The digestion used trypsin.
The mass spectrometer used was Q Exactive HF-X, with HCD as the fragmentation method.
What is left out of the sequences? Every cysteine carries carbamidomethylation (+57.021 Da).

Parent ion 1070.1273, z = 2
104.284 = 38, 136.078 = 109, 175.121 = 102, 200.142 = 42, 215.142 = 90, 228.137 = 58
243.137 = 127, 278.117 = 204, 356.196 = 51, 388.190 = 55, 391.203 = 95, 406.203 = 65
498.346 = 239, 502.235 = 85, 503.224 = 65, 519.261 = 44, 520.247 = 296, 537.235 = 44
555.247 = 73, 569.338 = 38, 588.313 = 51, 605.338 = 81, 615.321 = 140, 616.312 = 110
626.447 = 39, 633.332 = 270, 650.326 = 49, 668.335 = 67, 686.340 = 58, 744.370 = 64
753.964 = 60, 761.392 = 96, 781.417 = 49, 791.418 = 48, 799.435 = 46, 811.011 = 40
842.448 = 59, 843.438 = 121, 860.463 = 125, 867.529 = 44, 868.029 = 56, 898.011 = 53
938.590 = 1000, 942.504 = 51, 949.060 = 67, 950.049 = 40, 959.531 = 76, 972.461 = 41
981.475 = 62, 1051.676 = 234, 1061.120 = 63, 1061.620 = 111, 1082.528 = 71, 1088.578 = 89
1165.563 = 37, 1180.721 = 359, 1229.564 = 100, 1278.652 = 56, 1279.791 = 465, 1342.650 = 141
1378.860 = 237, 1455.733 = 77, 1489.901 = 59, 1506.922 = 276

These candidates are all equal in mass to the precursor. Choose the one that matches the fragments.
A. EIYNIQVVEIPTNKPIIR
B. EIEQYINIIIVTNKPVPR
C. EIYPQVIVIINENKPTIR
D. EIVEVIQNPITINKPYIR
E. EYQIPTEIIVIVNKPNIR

A. Match counts for b and y ions: 20 for A, 3 for B, 5 for C, 3 for D and 1 for E.

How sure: secure
Matched peaks: 938.590 [y8], 1279.791 [y11], 1180.721 [y10], 520.247 [b4], 1506.922 [y13], 633.332 [b5], 498.346 [y4], 1378.860 [y12], 1051.676 [y9], 278.117 [internal YN], 615.321 [b5-H2O], 243.137 [b2], 860.463 [b7], 843.438 [b7-NH3], 1061.620 [precursor-NH3++], 616.312 [b5-NH3], 136.078 [imm Y], 175.121 [y1], 761.392 [b6], 391.203 [internal IYN], 215.142 [a2], 1088.578 [b9], 502.235 [b4-H2O], 605.338 [a5], 959.531 [b8], 949.060 [y16++], 406.203 [b3], 503.224 [b4-NH3], 744.370 [b6-NH3], 1061.120 [precursor-H2O++], 753.964 [y13++], 1489.901 [y13-NH3], 842.448 [b7-H2O], 228.137 [internal NI], 868.029 [y15++ 13C], 388.190 [b3-H2O], 942.504 [b8-NH3], 356.196 [internal NIQ], 867.529 [y15++], 519.261 [internal YNIQ], 200.142 [internal NI-CO], 626.447 [y5]